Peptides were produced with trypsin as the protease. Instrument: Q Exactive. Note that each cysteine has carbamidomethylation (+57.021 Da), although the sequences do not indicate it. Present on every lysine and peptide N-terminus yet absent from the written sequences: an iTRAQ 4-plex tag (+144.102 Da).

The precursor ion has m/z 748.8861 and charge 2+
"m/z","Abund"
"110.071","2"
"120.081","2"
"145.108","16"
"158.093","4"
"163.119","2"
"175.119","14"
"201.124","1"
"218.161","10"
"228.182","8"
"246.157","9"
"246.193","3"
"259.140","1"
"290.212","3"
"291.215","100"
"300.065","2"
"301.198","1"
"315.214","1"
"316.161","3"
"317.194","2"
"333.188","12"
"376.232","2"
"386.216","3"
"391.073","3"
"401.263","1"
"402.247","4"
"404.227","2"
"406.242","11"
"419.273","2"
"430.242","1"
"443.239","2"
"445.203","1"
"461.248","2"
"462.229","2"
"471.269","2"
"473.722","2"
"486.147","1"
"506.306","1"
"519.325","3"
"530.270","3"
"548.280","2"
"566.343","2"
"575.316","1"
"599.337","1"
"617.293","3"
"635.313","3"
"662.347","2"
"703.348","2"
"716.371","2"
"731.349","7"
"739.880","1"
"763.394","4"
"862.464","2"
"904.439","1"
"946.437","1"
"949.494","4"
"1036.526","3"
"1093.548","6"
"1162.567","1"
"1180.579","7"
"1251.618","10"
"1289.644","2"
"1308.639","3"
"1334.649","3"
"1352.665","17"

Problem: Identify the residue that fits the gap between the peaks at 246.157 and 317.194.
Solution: The peaks are 71.037 apart, matching alanine (A) with residue mass 71.037.

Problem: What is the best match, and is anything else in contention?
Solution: TASGSSVTSLEGTR (0.99)

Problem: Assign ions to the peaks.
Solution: 145.108 = whole tag, 158.093 = y1-17, 175.119 = y1, 218.161 = a1, 246.157 = b1, 259.140 = y2-17, 316.161 = y3-17, 317.194 = b2, 333.188 = y3, 376.232 = a3, 386.216 = b3-18, 404.227 = b3, 443.239 = b4-18, 445.203 = y4-17, 461.248 = b4, 462.229 = y4, 530.270 = b5-18, 548.280 = b5, 575.316 = y5, 635.313 = b6, 662.347 = y6, 716.371 = b7-18, 739.880 = prec-18^2, 763.394 = y7, 862.464 = y8, 949.494 = y9, 1036.526 = y10, 1093.548 = y11, 1162.567 = y12-18, 1180.579 = y12, 1251.618 = y13

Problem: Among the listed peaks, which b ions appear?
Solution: b1, b2, b3, b4, b5 and b6.

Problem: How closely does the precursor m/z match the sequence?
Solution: Expected m/z 748.8873; deviation -1.6 ppm.